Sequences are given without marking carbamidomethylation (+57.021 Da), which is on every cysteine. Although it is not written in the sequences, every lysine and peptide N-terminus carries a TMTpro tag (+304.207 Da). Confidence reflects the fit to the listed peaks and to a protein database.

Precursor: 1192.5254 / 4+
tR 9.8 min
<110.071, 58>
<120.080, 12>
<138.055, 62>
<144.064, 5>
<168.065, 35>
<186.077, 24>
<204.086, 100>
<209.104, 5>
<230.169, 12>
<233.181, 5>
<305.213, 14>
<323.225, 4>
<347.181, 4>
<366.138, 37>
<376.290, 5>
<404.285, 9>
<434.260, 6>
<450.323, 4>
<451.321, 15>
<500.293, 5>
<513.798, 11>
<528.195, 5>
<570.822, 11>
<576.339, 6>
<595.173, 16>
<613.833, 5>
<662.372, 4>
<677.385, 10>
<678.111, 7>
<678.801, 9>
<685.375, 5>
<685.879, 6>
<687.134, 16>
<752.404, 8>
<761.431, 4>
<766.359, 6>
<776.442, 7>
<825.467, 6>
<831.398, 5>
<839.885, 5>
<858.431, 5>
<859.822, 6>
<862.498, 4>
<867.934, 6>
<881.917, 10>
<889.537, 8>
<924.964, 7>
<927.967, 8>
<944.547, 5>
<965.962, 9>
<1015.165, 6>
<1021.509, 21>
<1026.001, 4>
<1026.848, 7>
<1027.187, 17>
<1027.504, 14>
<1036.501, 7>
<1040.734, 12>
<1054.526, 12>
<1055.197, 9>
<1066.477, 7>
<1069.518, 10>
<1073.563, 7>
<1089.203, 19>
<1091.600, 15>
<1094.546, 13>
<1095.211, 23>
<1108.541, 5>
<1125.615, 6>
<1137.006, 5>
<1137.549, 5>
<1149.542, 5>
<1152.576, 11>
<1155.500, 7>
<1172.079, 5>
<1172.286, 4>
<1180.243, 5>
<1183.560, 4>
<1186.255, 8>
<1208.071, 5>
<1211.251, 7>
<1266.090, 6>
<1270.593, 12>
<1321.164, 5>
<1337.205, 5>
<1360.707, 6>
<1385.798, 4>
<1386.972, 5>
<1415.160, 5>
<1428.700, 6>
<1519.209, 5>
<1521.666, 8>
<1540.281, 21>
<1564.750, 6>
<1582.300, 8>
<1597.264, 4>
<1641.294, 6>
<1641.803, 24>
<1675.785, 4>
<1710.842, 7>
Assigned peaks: 451.321 -> y1, 1073.563 -> y6, 677.385 -> b4, 776.442 -> b5, 889.537 -> b6, 513.798 -> b7²⁺, 570.822 -> b8²⁺, 1321.164 -> y21-H2O²⁺, 858.431 -> b13-H2O²⁺, 138.055 -> oxonium HexNAc fragment, 144.064 -> oxonium HexNAc fragment, 168.065 -> oxonium HexNAc-2H2O, 186.077 -> oxonium HexNAc-H2O, 204.086 -> oxonium HexNAc, 366.138 -> oxonium HexHexNAc, 528.195 -> oxonium Hex2HexNAc, 1026.848 -> Y0³⁺, 1094.546 -> Y1³⁺, 1641.294 -> Y1²⁺, 110.071 -> immonium H, 120.080 -> immonium F, 305.213 -> cleaved tag, 1027.187 -> Y0³⁺ iso1
Top hit: DGSIVIHNLDYSDNGTFTCDVK carrying about 1687 Da of N-glycan of unsettled composition, taking the precursor as the M+2 isotope peak - very likely
Measured neutral mass: 4766.072 Da

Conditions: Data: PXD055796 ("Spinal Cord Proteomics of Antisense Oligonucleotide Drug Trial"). The sample was obtained from Homo sapiens. Experimental condition: run type: fraction series; material: spinal cord tissue; extract: high-pH reversed-phase peptide fraction; fraction: 60. Proteins were cut into peptides with trypsin. The instrument was Orbitrap Astral, and the fragmentation method was HCD.